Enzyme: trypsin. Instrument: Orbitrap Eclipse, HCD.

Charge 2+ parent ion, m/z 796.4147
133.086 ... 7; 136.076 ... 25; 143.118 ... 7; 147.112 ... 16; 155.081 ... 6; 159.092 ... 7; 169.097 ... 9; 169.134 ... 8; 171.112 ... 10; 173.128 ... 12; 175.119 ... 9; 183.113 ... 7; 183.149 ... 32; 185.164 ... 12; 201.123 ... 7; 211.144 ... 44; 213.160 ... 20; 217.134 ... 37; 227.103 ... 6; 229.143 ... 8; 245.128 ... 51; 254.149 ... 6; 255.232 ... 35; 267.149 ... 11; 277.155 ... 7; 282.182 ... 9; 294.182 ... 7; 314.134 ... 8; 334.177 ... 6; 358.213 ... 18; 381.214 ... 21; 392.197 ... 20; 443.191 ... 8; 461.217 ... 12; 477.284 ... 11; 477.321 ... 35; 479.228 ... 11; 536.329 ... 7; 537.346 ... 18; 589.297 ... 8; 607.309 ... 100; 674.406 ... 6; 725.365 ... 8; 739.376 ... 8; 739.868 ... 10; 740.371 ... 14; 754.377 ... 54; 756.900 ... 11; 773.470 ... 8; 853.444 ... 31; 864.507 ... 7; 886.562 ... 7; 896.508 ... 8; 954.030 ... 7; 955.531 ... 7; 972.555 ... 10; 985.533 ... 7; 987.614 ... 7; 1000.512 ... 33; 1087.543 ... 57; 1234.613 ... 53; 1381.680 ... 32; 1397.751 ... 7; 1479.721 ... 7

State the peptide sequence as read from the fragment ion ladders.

The precursor appears at m/z 796.4147 with charge 2+; its neutral mass is 1590.815 Da.

Reading from the C-terminal end, the y series starts at water plus a proton (19.018):
y1 147.112: +128.094 = K
y2 294.182: +147.070 = F
y3 381.214: +87.032 = S
y5 607.309: +226.095 = a gap (could be E + P, in either order)
y6 754.377: +147.068 = F
y7 853.444: +99.067 = V
y8 1000.512: +147.068 = F
y9 1087.543: +87.031 = S
y10 1234.613: +147.070 = F
y11 1381.680: +147.067 = F
Final y -> MH+: 210.14 = a gap (could be L/I + P, in either order)

b ions: N-terminus first, starting mass one proton (1.007):
b2 211.144: +210.137 = a gap (could be L/I + P, in either order)
b3 358.213: +147.069 = F
b? 739.376: +381.163 = an open gap

Result: [210.137]FFSFVF[226.095]SFK, incomplete where a mass is shown.

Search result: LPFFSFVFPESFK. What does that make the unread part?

210.137: LP, 210.137 by calculation
226.095: PE, 226.095 by calculation
Its calculated mass is 1590.812 Da, and the precursor gives 1590.815.

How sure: 99%
Fragment assignments: 607.309: y5, 1087.543: y9, 754.377: y6, 1234.613: y10, 245.128: int. PF, 211.144: b2, 217.134: int. PF-28, 1000.512: y8, 183.149: a2, 1381.680: y11, 853.444: y7, 381.214: y3, 392.197: int. PFF, 358.213: b3, 147.112: y1, 740.371: y12^2 isotope, 479.228: int. PFFS, 739.868: y12^2, 589.297: y5-18, 314.134: int. PES, 739.376: b6, 725.365: int. PFFSFV, 277.155: y2-17, 294.182: y2, 334.177: int. SFV, 227.103: int. PE